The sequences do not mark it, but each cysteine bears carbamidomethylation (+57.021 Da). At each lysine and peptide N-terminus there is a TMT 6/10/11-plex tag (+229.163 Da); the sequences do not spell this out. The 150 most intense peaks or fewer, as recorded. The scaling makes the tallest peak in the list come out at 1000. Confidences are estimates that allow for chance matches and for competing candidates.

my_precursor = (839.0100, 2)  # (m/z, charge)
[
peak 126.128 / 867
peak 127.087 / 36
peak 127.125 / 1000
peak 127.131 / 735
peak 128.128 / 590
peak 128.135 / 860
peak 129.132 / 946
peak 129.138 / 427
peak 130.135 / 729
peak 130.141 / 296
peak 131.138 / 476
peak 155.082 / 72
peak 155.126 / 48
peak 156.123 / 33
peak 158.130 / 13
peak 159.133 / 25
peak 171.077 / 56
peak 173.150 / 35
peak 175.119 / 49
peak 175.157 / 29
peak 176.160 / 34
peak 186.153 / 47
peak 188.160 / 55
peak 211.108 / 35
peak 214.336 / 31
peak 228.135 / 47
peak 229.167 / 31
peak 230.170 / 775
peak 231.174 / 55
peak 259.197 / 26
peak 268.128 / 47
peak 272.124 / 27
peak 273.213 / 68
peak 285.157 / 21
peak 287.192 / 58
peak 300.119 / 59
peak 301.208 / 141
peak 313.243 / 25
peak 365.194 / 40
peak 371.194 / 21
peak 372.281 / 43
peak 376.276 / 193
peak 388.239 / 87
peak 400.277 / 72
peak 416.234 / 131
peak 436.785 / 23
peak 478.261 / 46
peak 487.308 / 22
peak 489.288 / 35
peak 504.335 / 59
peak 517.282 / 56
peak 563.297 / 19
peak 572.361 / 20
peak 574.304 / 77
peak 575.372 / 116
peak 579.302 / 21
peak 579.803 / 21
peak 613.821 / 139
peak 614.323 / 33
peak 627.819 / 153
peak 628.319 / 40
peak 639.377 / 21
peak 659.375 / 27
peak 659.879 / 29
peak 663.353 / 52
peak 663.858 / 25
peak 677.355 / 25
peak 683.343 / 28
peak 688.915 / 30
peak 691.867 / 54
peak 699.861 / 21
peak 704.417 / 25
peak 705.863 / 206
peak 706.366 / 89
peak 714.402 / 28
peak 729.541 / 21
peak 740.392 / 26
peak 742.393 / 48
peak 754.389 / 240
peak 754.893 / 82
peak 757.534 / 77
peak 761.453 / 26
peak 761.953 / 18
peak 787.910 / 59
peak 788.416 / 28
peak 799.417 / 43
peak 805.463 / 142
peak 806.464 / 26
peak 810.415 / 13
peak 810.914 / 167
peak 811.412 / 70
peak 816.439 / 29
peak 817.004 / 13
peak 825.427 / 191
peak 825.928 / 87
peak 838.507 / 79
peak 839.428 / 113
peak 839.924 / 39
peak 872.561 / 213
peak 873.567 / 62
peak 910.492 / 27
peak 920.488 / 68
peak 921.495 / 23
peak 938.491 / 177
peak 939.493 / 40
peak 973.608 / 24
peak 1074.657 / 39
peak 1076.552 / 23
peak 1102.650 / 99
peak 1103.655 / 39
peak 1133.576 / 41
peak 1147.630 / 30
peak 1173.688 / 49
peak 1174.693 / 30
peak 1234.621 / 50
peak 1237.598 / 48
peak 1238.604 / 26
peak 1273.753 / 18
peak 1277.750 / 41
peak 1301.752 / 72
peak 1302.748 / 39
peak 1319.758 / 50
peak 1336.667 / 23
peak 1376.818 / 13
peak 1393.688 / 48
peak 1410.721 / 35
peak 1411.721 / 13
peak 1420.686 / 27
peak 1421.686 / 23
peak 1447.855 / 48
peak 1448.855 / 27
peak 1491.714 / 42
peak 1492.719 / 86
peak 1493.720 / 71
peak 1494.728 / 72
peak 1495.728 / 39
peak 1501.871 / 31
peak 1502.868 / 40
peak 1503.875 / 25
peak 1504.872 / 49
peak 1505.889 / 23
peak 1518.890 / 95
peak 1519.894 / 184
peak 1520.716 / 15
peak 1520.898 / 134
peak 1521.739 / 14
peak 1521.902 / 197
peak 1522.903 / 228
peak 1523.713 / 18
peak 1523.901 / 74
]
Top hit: AVKDTEAQK, very likely
Modified residues: only the fixed ones; Formula: C65[13C]12H132N15[15N]3O22; Theoretical neutral mass: 1676.0077 Da; Bonds covered: 8 of 8; From protein: Titin (Ttn, A2ASS6); Location: 34732-34740; Protein's organism: Mus musculus; Measured neutral mass: 1676.005 Da; Order not shown by the fragments: none
Assigned peaks:
126.128 → reporter
127.125 → reporter
127.131 → reporter
128.128 → reporter
128.135 → reporter
129.132 → reporter
129.138 → reporter
130.135 → reporter
130.141 → reporter
131.138 → reporter
230.170 → intact tag
231.174 → intact tag iso1
273.213 → a1
301.208 → b1
372.281 → a2
376.276 → y1
400.277 → b2
436.785 → b4²⁺
487.308 → b5²⁺
504.335 → y2
572.361 → internal VKD
575.372 → y3
639.377 → y7²⁺
688.915 → y8²⁺
704.417 → y4
729.541 → a3
757.534 → b3
805.463 → y5
806.464 → y5 iso1
872.561 → b4
873.567 → b4 iso1
920.488 → y6
921.495 → y6 iso1
973.608 → b5
1074.657 → a6
1102.650 → b6
1103.655 → b6 iso1
1173.688 → b7
1174.693 → b7 iso1
1273.753 → a8
1277.750 → y7
1301.752 → b8
1302.748 → b8 iso1
1376.818 → y8

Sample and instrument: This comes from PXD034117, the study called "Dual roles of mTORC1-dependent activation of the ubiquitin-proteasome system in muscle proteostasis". The biological source of the sample is Mus musculus. The sample: material: skeletal muscle. Digestion: trypsin. Acquired on Q Exactive HF.